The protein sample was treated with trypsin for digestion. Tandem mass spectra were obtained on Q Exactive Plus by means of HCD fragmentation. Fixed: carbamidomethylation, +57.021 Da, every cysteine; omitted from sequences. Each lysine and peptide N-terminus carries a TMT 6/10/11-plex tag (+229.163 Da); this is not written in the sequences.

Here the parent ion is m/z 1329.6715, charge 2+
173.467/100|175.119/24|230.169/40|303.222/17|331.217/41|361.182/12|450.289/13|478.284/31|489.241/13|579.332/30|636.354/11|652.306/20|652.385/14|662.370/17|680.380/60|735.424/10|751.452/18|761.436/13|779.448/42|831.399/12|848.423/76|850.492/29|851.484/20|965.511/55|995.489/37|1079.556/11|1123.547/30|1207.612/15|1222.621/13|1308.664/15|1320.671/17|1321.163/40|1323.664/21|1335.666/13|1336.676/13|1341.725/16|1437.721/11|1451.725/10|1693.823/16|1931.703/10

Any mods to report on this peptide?
The answer is no.

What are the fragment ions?
y1 +R 175.12 | y3 +GE 361.18 | y4 +Q 489.24 | y5 +Y 652.31 | y7 +PV 848.42 | y8 +F 995.49 | y9 +Q 1123.55 | y10 +V 1222.62 | y11 +T 1323.66 | y12 +Q 1451.73 | y14 +NQ 1693.82 | b1 +T 331.22 | b2 +F 478.28 | b3 +T 579.33 | b4 +T 680.38 | b5 +V 779.45 | b6 +A 850.49 | b7 +D 965.51 | b8 +N 1079.56 | b9 +Q 1207.61 | b10 +Q 1335.67 | y7-NH3 831.40 | b4-H2O 662.37 | b5-H2O 761.44 | a1 303.22 | a2 450.29 | a4 652.39 | a5 751.45 | p-H2O++ 1320.67 | p-NH3++ 1321.16 | intact tag 230.17 | b10 isotope 1336.68

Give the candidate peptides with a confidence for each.
TFTTVADNQQTVQFPVYQGER
Estimated probability: 0.99
Other contenders: none

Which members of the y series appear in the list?
y1, y3, y4, y5, y7, y8, y9, y10, y11, y12 and y14.

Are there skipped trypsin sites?
Missed cleavages: none.

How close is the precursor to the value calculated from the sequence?
Since the calculated m/z is 1329.6717, the error works out to -0.1 ppm.